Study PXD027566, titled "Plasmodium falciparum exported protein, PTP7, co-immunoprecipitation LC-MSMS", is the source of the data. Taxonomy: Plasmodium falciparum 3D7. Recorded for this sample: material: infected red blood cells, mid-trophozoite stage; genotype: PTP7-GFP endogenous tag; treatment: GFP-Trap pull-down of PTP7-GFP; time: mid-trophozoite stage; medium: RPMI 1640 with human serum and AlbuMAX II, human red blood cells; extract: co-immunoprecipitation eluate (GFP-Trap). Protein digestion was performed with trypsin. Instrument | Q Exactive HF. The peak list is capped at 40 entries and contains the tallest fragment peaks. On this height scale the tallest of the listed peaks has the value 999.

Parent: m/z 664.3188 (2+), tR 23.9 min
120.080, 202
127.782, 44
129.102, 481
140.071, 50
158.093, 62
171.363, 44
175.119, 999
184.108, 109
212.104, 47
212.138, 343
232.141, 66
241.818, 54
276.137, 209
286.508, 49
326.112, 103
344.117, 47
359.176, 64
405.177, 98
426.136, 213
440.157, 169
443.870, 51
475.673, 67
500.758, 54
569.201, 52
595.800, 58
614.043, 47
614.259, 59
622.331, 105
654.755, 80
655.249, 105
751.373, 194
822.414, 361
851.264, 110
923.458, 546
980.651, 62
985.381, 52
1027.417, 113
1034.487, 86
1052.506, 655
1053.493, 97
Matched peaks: y1+ (175.119) | y2+ (232.141) | y5+ (622.331) | y6+ (751.373) | y7+ (822.414) | y8+ (923.458) | y9+ (1052.506) | b2+ (276.137) | b3+ (405.177) | y1-NH3+ (158.093) | y9-H2O+ (1034.487) | b2-CH4SO+ (212.138)
Candidates, best first: {"M[Oxidation]KETAENYLGR": "99%"}
Modified residues: oxidation on M1 | Chemical formula: C55H90N16O20S | Calculated mass: 1326.6238 Da | Matched intensity: 58% | Backbone bonds with an ion: 7 of 10 | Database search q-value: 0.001 | Organism: Plasmodium falciparum | Neutral mass: 1326.623 Da | Order taken from the database: M1-K2, N7-L9